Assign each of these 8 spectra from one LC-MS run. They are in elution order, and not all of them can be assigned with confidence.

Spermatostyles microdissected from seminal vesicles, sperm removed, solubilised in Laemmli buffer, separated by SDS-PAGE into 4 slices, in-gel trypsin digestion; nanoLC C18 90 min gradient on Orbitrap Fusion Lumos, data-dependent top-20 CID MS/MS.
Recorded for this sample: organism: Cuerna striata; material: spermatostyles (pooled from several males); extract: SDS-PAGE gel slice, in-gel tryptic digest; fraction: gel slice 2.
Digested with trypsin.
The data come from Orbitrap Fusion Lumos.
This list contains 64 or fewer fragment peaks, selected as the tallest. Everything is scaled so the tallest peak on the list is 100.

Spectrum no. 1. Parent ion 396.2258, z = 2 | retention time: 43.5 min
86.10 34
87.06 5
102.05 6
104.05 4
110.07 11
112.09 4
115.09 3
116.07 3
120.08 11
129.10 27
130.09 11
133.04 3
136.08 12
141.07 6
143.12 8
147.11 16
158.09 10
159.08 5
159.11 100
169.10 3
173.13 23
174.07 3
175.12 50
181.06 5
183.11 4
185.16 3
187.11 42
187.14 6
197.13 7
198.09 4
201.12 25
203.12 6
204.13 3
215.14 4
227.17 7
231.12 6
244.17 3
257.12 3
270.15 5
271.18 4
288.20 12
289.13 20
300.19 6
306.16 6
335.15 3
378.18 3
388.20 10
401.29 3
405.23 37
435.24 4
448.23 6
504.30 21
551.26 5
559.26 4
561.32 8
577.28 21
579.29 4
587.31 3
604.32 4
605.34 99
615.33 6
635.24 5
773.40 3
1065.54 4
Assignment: SVTVVMR
Est. probability: 0.90
Alternatives: none close
Calculated monoisotopic mass: 790.4371 Da
Precursor mass error: -0.1 ppm
Matched intensity: 61%
Precursor neutral mass: 790.437 Da
Fragment ions: M immonium at 104.05, R-NH3 immonium at 112.09, y1-NH3 at 158.09, a2 at 159.11, b2-H2O at 169.10, internal-VT-CO at 173.13, y1 at 175.12, internal-VT-H2O at 183.11, b2 at 187.11, internal-VT at 201.12, internal-VM-CO at 203.12, internal-VM at 231.12, b3-H2O at 270.15, y2-NH3 at 289.13, internal-VTV at 300.19, y2 at 306.16, y3-NH3 at 388.20, y3 at 405.23, y4 at 504.30, y5 at 605.34

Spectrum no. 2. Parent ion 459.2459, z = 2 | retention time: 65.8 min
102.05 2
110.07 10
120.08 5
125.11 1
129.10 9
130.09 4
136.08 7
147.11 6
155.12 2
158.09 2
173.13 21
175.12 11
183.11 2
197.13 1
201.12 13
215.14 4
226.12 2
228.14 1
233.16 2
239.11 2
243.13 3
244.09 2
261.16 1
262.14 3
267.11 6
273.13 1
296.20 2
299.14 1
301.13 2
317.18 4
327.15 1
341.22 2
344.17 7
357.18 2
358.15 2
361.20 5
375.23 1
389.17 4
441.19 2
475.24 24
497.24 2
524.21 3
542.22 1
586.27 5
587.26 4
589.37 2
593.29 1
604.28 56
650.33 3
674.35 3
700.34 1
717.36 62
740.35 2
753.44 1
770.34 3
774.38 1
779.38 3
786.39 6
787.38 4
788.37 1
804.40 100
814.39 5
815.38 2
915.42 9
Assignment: LSIENWR
Est. probability: 0.98
Alternatives: none close
Calculated monoisotopic mass: 916.4767 Da
Precursor mass error: +0.6 ppm
Matched intensity: 73%
From protein: Peptidase S1 domain-containing protein (g.47195, A0A1B6H354)
Precursor neutral mass: 916.477 Da
Fragment ions: E immonium at 102.05, y1-NH3 at 158.09, a2 at 173.13, y1 at 175.12, b2-H2O at 183.11, b2 at 201.12, internal-IE-CO at 215.14, internal-IE at 243.13, internal-EN at 244.09, internal-NW-CO at 273.13, b3-H2O at 296.20, internal-NW at 301.13, y2-NH3 at 344.17, internal-IEN at 357.18, y2 at 361.20, y3 at 475.24, y4-H2O at 586.27, y4-NH3 at 587.26, y4 at 604.28, y5-NH3 at 700.34, y5 at 717.36, y6-H2O at 786.39, y6 at 804.40

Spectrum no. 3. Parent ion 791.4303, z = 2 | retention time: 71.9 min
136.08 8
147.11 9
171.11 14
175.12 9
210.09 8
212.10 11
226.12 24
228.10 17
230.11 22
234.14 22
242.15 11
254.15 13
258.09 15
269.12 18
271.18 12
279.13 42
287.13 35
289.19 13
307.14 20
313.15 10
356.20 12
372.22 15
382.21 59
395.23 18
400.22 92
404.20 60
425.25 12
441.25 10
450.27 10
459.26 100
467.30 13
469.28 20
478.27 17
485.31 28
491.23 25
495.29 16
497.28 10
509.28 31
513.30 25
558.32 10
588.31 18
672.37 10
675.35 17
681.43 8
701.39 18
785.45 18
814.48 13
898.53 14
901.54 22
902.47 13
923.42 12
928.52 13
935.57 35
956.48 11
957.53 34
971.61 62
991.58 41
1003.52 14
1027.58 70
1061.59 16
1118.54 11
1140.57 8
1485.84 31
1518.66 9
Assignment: no confident match
Precursor neutral mass: 1580.846 Da

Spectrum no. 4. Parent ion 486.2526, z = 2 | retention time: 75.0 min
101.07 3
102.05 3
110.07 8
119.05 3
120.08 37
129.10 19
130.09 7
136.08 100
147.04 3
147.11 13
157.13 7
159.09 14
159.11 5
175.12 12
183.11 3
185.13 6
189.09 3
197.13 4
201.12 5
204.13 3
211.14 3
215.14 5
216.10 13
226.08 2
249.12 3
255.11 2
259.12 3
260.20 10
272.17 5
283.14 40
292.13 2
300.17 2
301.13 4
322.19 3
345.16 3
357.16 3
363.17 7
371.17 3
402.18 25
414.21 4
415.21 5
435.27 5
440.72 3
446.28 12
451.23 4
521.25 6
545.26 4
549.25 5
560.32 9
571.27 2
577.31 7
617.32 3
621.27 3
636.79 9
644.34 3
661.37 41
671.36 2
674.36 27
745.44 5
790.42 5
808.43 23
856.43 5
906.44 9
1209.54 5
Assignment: YFTNWIK
Est. probability: 0.99
Alternatives: none close
Calculated monoisotopic mass: 970.4913 Da
Precursor mass error: -0.6 ppm
Matched intensity: 67%
From protein: Laminin G domain-containing protein (g.42488, A0A1B6FW36)
Precursor neutral mass: 970.491 Da
Fragment ions: F immonium at 120.08, y1-H2O at 129.10, y1-NH3 at 130.09, Y immonium at 136.08, y1 at 147.11, W immonium at 159.09, internal-TN at 216.10, internal-FT at 249.12, y2 at 260.20, internal-WI-CO at 272.17, a2 at 283.14, internal-WI at 300.17, internal-NW at 301.13, internal-FTN-H2O at 345.16, internal-FTN at 363.17, internal-TNW at 402.18, internal-NWI at 414.21, y3 at 446.28, internal-FTNW at 549.25, y4 at 560.32, y5-NH3 at 644.34, y5 at 661.37, y6-H2O at 790.42, y6 at 808.43

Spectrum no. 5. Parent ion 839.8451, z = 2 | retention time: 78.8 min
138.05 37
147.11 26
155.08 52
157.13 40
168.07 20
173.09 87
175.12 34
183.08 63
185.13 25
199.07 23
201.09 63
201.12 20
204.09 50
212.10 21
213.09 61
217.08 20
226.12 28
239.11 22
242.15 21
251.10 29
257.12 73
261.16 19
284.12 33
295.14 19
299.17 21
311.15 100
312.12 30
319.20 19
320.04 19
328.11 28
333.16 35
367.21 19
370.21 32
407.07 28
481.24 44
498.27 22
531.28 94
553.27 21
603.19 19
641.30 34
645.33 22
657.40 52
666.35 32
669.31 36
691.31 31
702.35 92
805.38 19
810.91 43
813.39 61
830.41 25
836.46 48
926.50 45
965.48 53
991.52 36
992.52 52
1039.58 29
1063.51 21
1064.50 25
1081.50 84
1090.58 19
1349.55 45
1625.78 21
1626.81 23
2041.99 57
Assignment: none found
Precursor neutral mass: 1677.676 Da

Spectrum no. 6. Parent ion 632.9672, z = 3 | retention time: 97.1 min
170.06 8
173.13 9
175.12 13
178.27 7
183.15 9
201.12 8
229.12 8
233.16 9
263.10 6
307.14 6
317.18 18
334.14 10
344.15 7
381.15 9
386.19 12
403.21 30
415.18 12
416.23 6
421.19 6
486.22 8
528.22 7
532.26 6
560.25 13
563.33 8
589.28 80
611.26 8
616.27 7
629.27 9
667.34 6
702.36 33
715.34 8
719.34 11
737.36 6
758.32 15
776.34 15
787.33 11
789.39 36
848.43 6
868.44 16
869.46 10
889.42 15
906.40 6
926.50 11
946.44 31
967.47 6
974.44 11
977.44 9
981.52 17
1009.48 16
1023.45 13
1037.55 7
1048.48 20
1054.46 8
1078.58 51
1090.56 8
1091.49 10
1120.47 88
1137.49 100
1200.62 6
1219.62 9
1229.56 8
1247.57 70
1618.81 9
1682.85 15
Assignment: none found
Precursor neutral mass: 1895.880 Da
Several fragments fit a peptide of similar m/z: DQHFTFLGYSLGEPMR (3+, m/z 633.30): y1 at 175.12, b3 at 381.15, y3 at 403.21, b4 at 528.22, y4 at 532.26, y5 at 589.28, b5 at 629.27, y6 at 702.36, b6 at 776.34, y7 at 789.39, b7 at 889.42, b8 at 946.44, y9 at 1009.48

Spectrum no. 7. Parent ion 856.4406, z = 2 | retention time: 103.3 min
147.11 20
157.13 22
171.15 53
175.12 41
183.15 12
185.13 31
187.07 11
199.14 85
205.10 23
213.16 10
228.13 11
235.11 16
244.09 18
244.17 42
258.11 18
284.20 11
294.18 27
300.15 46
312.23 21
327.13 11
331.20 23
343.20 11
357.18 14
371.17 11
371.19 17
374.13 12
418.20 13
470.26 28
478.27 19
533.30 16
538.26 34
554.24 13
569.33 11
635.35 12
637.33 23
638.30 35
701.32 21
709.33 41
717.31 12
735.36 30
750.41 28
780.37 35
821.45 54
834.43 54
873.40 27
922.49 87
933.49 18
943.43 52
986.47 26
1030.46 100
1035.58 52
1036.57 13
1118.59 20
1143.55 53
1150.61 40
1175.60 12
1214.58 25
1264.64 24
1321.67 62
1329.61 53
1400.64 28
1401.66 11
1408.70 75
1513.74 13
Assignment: FGVSGNDLTALVTFDR
Est. probability: 0.99
Alternatives: none close
Calculated monoisotopic mass: 1710.8577 Da
Precursor mass error: +5.2 ppm
Matched intensity: 31%
From protein: DE-cadherin (g.38283, A0A1B6ELT3)
Precursor neutral mass: 1710.867 Da
Fragment ions: y1 at 175.12, b2 at 205.10, internal-ALV at 284.20, internal-SGND at 374.13, y4 at 538.26, y5 at 637.33, y6 at 750.41, y7 at 821.45, b9-H2O at 873.40, y8 at 922.49, y9 at 1035.58, y10 at 1150.61, y11 at 1264.64, y12 at 1321.67, y13 at 1408.70

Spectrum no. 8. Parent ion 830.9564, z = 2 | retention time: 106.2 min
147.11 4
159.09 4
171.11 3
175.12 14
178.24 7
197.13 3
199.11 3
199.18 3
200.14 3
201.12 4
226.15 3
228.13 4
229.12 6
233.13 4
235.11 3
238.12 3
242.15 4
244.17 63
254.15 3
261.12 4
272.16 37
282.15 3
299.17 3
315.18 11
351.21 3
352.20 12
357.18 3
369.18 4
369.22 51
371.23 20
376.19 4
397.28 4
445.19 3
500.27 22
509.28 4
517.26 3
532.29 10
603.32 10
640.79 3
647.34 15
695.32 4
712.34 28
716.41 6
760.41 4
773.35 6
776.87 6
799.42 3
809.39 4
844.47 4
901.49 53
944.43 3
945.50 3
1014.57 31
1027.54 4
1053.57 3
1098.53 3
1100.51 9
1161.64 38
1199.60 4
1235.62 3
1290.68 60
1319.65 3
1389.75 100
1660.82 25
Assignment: none found
Precursor neutral mass: 1659.898 Da